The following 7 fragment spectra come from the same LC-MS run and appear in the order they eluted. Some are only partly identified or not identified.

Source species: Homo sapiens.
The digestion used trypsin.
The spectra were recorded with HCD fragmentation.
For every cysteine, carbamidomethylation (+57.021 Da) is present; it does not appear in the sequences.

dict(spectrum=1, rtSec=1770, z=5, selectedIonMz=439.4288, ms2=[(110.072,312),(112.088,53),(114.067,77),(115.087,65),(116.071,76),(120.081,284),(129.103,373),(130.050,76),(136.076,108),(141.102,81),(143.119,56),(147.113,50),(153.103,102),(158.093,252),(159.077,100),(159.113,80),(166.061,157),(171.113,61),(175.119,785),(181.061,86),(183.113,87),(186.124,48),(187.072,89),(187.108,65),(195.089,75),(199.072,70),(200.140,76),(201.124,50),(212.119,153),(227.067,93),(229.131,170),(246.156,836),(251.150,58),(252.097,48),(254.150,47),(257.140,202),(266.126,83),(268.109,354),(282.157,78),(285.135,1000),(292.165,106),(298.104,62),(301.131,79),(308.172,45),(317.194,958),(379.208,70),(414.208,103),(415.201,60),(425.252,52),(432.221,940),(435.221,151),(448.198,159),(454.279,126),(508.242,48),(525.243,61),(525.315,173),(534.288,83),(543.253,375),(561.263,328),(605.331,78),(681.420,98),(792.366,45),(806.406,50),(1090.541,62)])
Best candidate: FHYKTDQGIKNLSVEDAAR at M+1 (good, 90%)
Peak labels: y1 175.12; y2 246.16; y3 317.19; y4 432.22; y5 561.26; b2 285.14; b3 448.20; b6 792.37; b9 1090.54; y1-NH3 158.09; y2-NH3 229.13; y4-H2O 414.21; y5-H2O 543.25; a2 257.14; internal GI-CO 143.12; internal DA-CO 159.08; internal SV-CO 159.11; internal GI 171.11; internal LS-H2O 183.11; internal DA 187.07; internal SV 187.11; internal LS 201.12; internal YK 292.17; internal HY 301.13; internal YKTD 508.24; imm. H 110.07; imm. R-NH3 112.09; imm. F 120.08; imm. Y 136.08

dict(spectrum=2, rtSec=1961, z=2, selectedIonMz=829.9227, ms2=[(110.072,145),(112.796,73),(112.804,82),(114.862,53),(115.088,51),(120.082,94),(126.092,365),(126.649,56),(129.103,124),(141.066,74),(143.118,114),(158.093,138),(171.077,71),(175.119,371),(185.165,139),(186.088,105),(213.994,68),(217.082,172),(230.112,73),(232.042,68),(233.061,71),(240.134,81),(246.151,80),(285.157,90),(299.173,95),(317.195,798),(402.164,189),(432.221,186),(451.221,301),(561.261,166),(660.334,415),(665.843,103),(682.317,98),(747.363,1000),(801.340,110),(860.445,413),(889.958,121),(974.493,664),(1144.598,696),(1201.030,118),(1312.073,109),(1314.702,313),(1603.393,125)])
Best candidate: TDQGIK[Acetyl]NLSVEDAAR (firm, 99%)
Peak labels: y1 175.12; y3 317.20; y4 432.22; y5 561.26; y6 660.33; y7 747.36; y8 860.45; y9 974.49; y10 1144.60; y12 1314.70; b2 217.08; b4 402.16; y1-NH3 158.09; internal QG 186.09; internal K[Acetyl]N 285.16; internal QGI 299.17; imm. K(ac)-NH3 126.09; imm. K(ac) 143.12

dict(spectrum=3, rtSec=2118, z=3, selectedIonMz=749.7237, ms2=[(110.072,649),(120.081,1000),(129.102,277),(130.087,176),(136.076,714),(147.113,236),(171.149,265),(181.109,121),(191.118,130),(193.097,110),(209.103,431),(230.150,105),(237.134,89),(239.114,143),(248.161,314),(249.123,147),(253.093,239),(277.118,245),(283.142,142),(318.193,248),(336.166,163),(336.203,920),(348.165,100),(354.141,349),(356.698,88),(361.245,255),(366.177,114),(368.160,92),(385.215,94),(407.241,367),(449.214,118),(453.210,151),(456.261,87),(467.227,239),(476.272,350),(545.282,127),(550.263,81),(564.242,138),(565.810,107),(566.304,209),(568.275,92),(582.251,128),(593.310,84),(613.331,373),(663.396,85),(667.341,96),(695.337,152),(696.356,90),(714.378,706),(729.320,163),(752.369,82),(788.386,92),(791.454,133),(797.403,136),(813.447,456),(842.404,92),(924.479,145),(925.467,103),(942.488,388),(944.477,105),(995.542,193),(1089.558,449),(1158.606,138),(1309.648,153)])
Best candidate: VVHAKGAGAFGYFEVTHDITK (firm, 99%)
Peak labels: y1 147.11; y2 248.16; y3 361.25; y4 476.27; y5 613.33; y6 714.38; y7 813.45; y8 942.49; y9 1089.56; y9^2+ 545.28; y11 1309.65; b3 336.20; b4 407.24; b7 663.40; b9 791.45; b11 995.54; b12 1158.61; y1-H2O 129.10; y1-NH3 130.09; y2-H2O 230.15; y8-H2O 924.48; y8-NH3 925.47; b3-H2O 318.19; a2 171.15; internal HA-CO 181.11; internal HA 209.10; internal VH 237.13; internal TH 239.11; internal FE-CO 249.12; internal HD 253.09; internal FE 277.12; internal THD 354.14; internal HDI 366.18; internal FGY 368.16; internal VTHD 453.21; internal EVTH 467.23; imm. H 110.07; imm. F 120.08; imm. Y 136.08

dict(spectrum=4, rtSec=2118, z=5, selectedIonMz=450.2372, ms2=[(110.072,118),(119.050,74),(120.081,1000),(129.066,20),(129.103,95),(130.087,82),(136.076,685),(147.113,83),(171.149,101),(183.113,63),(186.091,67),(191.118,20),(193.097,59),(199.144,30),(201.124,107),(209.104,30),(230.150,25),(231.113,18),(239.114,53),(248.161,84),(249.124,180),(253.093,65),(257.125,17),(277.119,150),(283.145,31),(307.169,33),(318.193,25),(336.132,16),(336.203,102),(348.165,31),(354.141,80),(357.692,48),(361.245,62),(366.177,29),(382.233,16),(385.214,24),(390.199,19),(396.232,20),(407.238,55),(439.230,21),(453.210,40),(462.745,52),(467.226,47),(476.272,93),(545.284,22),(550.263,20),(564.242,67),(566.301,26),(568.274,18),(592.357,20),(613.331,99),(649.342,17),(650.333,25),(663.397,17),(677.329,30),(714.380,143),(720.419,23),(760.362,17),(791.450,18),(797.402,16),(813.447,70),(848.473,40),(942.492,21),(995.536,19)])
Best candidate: VVHAKGAGAFGYFEVTHDITK (firm, 99%)
Peak labels: y1 147.11; y2 248.16; y3 361.25; y4 476.27; y5 613.33; y5^2+ 307.17; y6 714.38; y6^2+ 357.69; y7 813.45; y8 942.49; y9^2+ 545.28; b2 199.14; b3 336.20; b4 407.24; b6 592.36; b7 663.40; b8 720.42; b9 791.45; b9^2+ 396.23; b11 995.54; y1-H2O 129.10; y1-NH3 130.09; y2-H2O 230.15; y8-H2O^2+ 462.75; b3-H2O 318.19; a2 171.15; internal GA 129.07; internal VT-H2O 183.11; internal VT 201.12; internal HA 209.10; internal TH 239.11; internal FE-CO 249.12; internal HD 253.09; internal GAGA 257.13; internal FE 277.12; internal THD-H2O 336.13; internal THD 354.14; internal HDI 366.18; internal VTHD 453.21; internal EVTH 467.23; imm. H 110.07; imm. F 120.08; imm. Y 136.08

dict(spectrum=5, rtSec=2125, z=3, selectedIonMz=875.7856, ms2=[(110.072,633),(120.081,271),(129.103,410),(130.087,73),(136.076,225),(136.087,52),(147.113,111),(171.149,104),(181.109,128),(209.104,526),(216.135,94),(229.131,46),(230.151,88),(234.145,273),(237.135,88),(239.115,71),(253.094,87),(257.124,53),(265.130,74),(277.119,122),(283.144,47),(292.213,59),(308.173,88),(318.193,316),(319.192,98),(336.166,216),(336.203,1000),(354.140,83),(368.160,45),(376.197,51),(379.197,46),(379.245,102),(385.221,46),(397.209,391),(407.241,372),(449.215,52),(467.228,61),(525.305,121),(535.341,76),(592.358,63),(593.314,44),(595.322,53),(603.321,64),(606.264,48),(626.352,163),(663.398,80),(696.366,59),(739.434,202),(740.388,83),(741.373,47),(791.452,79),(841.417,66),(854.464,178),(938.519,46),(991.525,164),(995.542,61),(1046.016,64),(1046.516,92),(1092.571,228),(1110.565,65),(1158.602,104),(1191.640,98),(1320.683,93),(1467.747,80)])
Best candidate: VVHAKGAGAFGYFEVTHDITKYSK (firm, 99%)
Peak labels: y1 147.11; y2 234.15; y3 397.21; y4 525.31; y5 626.35; y6 739.43; y7 854.46; y8 991.53; y9 1092.57; y10 1191.64; y11 1320.68; y12 1467.75; y19^2+ 1046.02; b3 336.20; b4 407.24; b5 535.34; b6 592.36; b7 663.40; b9 791.45; b10 938.52; b11 995.54; b12 1158.60; y1-H2O 129.10; y1-NH3 130.09; y2-H2O 216.14; y3-H2O 379.20; b3-H2O 318.19; a2 171.15; a4 379.25; internal HA-CO 181.11; internal HA 209.10; internal TK 230.15; internal VH 237.14; internal TH 239.12; internal HD 253.09; internal GAGA 257.12; internal FE 277.12; internal VHA 308.17; internal THD 354.14; internal FGY 368.16; internal EVTH 467.23; imm. H 110.07; imm. F 120.08; imm. Y 136.08; y19^2+ isotope 1046.52

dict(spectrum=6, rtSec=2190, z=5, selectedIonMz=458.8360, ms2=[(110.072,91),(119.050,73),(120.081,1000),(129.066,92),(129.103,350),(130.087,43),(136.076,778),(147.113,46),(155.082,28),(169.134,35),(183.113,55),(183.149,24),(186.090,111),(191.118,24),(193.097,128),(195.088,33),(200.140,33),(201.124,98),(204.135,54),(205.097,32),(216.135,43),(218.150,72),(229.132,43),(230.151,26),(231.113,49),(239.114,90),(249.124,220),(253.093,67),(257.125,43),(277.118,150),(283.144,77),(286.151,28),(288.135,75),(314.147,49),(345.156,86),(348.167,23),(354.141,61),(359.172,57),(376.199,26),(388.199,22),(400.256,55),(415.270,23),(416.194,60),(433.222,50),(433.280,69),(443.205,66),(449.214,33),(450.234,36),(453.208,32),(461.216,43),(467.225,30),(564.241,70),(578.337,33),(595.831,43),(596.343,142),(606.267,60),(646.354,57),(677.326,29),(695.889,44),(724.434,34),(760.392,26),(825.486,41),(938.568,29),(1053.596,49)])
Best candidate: GAGAFGYFEVTHDITKYSKAK (firm, 99%)
Peak labels: y1 147.11; y2 218.15; y4 433.28; y5 596.34; y6 724.43; y7 825.49; y8 938.57; y9 1053.60; y10^2+ 595.83; y11^2+ 646.35; y12^2+ 695.89; b2 129.07; b3 186.09; b4 257.13; b6 461.22; y1-H2O 129.10; y1-NH3 130.09; y2-H2O 200.14; y2-NH3 201.12; y4-H2O 415.27; b4-H2O 239.11; b6-H2O 443.21; b7-H2O 606.27; a4 229.13; a6 433.22; internal FG 205.10; internal SK 216.14; internal TK 230.15; internal FE-CO 249.12; internal HD 253.09; internal FE 277.12; internal THD 354.14; internal YSKA 450.23; internal VTHD 453.21; internal EVTH 467.23; imm. H 110.07; imm. F 120.08; imm. Y 136.08

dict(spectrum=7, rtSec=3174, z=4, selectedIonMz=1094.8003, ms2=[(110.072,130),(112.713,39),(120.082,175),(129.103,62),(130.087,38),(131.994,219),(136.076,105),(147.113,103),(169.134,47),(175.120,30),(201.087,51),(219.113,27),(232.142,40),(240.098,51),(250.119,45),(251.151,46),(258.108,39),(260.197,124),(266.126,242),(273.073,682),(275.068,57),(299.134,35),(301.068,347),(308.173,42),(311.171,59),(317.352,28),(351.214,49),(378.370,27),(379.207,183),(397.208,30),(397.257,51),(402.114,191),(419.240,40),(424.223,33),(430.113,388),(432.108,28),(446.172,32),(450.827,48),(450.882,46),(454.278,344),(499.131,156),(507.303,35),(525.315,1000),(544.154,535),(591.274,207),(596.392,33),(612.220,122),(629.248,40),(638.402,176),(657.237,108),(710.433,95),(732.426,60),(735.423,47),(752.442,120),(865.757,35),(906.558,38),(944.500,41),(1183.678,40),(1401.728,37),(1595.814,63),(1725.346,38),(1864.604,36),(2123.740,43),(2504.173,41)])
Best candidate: FNTANDDNVTQVRAFYVNVLNEEQRKRLCENIAGHLK (tentative, 60%)
Peak labels: y1 147.11; y2 260.20; y3 397.26; y4 454.28; y5 525.32; y6 638.40; y7 752.44; y1-H2O 129.10; y1-NH3 130.09; y7-NH3 735.42; internal AGH 266.13; internal GHL 308.17; internal IAGH 379.21; imm. H 110.07; imm. F 120.08; imm. Y 136.08